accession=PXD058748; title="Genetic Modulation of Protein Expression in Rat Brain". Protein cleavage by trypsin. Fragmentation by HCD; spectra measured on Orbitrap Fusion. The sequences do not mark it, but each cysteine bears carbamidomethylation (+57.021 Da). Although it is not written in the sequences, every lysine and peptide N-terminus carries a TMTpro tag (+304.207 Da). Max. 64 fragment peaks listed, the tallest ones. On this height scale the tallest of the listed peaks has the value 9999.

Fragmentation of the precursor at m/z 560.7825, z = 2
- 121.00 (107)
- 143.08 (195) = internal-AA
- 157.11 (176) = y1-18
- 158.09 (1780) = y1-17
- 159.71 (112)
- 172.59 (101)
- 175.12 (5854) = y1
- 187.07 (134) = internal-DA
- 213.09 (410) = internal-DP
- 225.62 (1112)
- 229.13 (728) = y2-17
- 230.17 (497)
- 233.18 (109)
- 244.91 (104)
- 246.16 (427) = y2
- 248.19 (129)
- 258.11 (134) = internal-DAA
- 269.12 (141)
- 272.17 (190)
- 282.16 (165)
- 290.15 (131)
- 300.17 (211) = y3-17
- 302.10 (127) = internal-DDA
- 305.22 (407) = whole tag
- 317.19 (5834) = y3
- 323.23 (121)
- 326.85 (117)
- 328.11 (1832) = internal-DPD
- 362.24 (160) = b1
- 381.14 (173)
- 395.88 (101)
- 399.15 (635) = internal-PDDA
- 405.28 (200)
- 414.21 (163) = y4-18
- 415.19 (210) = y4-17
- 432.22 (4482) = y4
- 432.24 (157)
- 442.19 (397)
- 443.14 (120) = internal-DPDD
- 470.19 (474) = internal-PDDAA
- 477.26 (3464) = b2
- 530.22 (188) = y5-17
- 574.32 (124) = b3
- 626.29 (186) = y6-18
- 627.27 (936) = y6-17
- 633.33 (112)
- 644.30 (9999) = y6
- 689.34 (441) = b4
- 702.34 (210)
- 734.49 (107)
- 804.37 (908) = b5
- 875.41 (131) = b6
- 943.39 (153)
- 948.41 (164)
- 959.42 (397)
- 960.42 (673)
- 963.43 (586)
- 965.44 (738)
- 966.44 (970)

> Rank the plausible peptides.
GDPDDAAR
Confidence: very strong, 99%

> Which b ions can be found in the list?
b1, b2, b3, b4, b5 and b6.